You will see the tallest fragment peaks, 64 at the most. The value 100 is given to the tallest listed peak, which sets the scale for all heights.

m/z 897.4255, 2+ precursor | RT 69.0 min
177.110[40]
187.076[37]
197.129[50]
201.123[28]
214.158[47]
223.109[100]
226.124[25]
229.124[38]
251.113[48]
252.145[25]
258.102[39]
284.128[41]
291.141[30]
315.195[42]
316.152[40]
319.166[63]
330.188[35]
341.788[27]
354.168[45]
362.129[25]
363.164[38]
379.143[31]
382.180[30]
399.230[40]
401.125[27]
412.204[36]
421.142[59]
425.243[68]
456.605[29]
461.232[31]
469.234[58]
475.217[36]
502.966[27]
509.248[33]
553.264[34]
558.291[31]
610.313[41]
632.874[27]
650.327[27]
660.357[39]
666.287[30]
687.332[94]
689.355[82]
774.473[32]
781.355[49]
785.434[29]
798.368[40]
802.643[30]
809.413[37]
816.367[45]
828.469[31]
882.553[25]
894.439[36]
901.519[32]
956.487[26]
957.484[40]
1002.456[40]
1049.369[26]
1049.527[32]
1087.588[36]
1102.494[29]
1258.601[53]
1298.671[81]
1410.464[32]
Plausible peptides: {"[-17.0265]-QLEVEPEGLEPEAENK": "very likely, 90%"}
Mods: cyclisation to pyroglutamate on the N-terminus; Monoisotopic mass: 1792.8367 Da; Precursor error: -0.1 ppm; Explained intensity: 12%; Bonds covered: 4 of 15; Source protein: Lon protease homolog, mitochondrial (Lonp1, Q924S5); Protein positions: 207-222
Marked peaks: 687.332 y6+; 197.129 a2+; 354.168 b3+; 816.367 y7+; 798.368 y7-H2O+; 461.232 y4+

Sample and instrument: Species: Rattus norvegicus. Recorded for this sample: strain: Sprague-Dawley; material: liver tissue. Proteolysis was carried out with trypsin. The mass spectrometer used for acquisition was impact II.